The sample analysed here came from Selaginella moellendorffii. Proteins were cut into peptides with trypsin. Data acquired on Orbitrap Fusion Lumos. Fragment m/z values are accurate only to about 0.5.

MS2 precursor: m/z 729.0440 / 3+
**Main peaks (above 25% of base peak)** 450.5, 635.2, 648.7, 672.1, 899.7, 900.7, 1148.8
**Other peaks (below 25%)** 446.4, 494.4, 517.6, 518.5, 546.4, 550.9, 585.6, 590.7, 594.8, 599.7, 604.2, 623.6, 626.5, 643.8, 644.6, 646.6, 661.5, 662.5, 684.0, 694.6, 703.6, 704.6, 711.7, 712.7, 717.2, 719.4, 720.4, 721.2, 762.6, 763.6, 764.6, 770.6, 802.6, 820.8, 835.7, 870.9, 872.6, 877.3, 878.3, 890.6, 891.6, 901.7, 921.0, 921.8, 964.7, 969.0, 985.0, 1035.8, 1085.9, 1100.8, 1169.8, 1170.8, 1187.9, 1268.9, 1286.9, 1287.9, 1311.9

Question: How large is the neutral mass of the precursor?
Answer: The expression (m/z − 1.00728) × 3 evaluates to 2184.110 Da.

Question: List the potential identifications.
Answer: GM(+15.99)EVIDTGAPLSVPVGEATLGR
Match confidence: very high, 99%

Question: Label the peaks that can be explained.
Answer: {"446.4": "y4", "450.5": "y9++", "517.6": "y5", "518.5": "a5", "546.4": "b5", "550.9": "b11++", "635.2": "b13-H2O++", "646.6": "y6", "648.7": "y13++", "661.5": "b6", "703.6": "y7", "704.6": "y7 13C", "712.7": "y15++", "770.6": "b16++", "802.6": "y8", "820.8": "y17++", "872.6": "b9-H2O", "877.3": "y18++", "890.6": "b9", "891.6": "b9 13C", "899.7": "y9", "900.7": "y9 13C", "969.0": "b20-H2O++", "1085.9": "y11", "1100.8": "b11", "1187.9": "b12", "1286.9": "b13", "1287.9": "b13 13C"}

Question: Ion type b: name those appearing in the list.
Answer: b5, b6, b9, b11, b12, b13 and b16.

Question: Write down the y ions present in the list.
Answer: y4, y5, y6, y7, y8, y9, y11, y13, y15, y17 and y18.

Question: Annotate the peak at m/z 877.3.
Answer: m/z 877.3, ion y18++, the last 18 residues (IDTGAPLSVPVGEATLGR), charge 2+.

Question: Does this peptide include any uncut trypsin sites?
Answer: The peptide contains none.